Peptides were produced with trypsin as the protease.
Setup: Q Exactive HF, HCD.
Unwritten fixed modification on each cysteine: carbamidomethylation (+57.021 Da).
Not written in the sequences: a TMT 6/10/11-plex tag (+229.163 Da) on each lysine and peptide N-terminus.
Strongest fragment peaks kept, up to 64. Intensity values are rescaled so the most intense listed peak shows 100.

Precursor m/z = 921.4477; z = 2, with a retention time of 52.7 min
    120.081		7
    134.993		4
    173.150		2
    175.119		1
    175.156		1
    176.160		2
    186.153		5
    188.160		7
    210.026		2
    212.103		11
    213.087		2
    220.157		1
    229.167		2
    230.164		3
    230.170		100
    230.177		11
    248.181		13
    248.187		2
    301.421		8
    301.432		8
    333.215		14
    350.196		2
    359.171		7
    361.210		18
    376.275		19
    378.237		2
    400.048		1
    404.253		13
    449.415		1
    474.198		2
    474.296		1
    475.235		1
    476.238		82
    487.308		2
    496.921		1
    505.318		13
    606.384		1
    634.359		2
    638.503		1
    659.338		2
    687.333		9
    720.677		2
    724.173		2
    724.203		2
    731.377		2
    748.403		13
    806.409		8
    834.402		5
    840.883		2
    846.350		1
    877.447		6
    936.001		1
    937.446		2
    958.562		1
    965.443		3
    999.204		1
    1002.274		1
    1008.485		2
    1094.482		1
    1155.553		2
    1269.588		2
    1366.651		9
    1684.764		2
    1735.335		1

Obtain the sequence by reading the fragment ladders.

The 2+ precursor at m/z 921.4477 corresponds to a neutral mass of 1840.881 Da.

y series from the C-terminal end, starting value H2O + H+ (19.018):
y1 376.275: +357.257 = K(+229.16)
y2 505.318: +129.043 = E
y3 634.359: +129.041 = E
y4 748.403: +114.044 = N
y5 877.447: +129.044 = E
y6 1008.485: +131.038 = M
y7 1155.553: +147.068 = F
y8 1269.588: +114.035 = N
y9 1366.651: +97.063 = P
The gap from the last y ion to the whole peptide (MH+) is 475.24, which corresponds to a gap (could be D + M, after taking off the terminal +229.16, in either order)

Take a proton (1.007) as the start and read the b series from the N-terminus:
b1 361.210: +360.203 = M with the terminal +229.16
b2 476.238: +115.028 = D
b4 687.333: +211.095 = a gap (could be N + P, in either order)
b5 834.402: +147.069 = F
b6 965.443: +131.041 = M
b7 1094.482: +129.039 = E

MDPNFMENEEK is the matched peptide, and its calculated mass is 1840.874 Da.

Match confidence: 0.99
Marked peaks: 376.275 [y1+], 505.318 [y2+], 634.359 [y3+], 748.403 [y4+], 877.447 [y5+], 1008.485 [y6+], 1155.553 [y7+], 1269.588 [y8+], 1366.651 [y9+], 361.210 [b1+], 476.238 [b2+], 687.333 [b4+], 834.402 [b5+], 965.443 [b6+], 1094.482 [b7+], 487.308 [y2-H2O+], 731.377 [y4-NH3+], 333.215 [a1+], 659.338 [a4+], 806.409 [a5+], 937.446 [a6+], 212.103 [internal PN], 213.087 [internal DP], 359.171 [internal PNF], 474.198 [internal DPNF], 120.081 [imm F], 230.170 [tag ion]